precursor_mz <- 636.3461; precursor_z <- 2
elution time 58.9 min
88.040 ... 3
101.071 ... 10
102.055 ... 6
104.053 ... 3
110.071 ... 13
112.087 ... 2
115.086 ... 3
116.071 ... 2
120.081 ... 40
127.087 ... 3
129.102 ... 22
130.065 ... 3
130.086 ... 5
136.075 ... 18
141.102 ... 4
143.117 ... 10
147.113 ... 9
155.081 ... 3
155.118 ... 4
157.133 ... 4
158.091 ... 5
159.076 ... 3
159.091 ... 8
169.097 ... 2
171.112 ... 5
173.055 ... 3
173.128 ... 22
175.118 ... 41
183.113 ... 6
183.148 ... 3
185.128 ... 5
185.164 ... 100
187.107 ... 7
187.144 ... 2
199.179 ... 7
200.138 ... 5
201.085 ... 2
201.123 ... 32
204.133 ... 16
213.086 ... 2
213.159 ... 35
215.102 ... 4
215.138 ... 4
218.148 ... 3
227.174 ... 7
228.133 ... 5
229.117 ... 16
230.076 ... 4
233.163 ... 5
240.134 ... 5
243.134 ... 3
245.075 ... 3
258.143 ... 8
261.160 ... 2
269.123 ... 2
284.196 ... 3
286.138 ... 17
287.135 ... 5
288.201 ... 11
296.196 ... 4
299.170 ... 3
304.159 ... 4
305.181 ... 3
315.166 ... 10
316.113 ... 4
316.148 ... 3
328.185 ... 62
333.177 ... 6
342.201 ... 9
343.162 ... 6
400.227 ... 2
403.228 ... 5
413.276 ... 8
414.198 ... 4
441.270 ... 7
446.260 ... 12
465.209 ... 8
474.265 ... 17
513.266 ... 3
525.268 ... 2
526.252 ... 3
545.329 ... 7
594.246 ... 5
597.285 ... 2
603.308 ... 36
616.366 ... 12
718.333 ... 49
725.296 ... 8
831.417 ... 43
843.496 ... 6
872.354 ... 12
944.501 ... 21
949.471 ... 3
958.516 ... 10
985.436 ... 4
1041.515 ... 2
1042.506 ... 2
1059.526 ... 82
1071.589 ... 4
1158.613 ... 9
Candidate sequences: {"LVDLLDEAVER": "confident"}
PTMs: none | Monoisotopic mass: 1270.6769 Da | Matched intensity: 59% | Bonds covered: 9 of 10 | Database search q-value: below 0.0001 | Species: Phaeodactylum tricornutum | Neutral mass: 1270.678 Da
Peaks accounted for: imm(D) (88.040); imm(E) (102.055); imm(R-NH3) (112.087); int. AV-CO (143.117); y1-NH3 (158.091); int. AV (171.112); y1 (175.118); a2 (185.164); int. VD-CO (187.107); int. LL-CO (199.179); int. EA (201.085); int. DL-CO (201.123); b2 (213.159); int. VD (215.102); int. LL (227.174); int. DL (229.117); int. DE (245.075); y2-NH3 (287.135); y2 (304.159); int. DEA (316.113); b3 (328.185); int. DLL (342.201); y3 (403.228); a4 (413.276); b4 (441.270); y4 (474.265); y5 (603.308); y6 (718.333); y7 (831.417); y8 (944.501); y9-H2O (1041.515); y9-NH3 (1042.506); y9 (1059.526)
Probably co-isolated: DGLLFMEC(+57.02)SAK/2 at m/z 635.79, with y1 (147.113); b2 (173.055); y2 (218.148); b3 (286.138); y3 (305.181); y4 (465.209); y6 (725.296); y7 (872.354)

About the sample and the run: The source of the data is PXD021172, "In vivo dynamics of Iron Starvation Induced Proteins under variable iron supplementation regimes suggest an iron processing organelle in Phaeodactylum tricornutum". The origin of the sample is Phaeodactylum tricornutum. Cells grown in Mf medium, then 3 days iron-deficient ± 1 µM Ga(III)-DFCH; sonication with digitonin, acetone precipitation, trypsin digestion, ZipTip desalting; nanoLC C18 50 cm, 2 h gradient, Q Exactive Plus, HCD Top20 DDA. Recorded for this sample: material: cells. The proteins underwent trypsin digestion. Instrument used: Q Exactive Plus.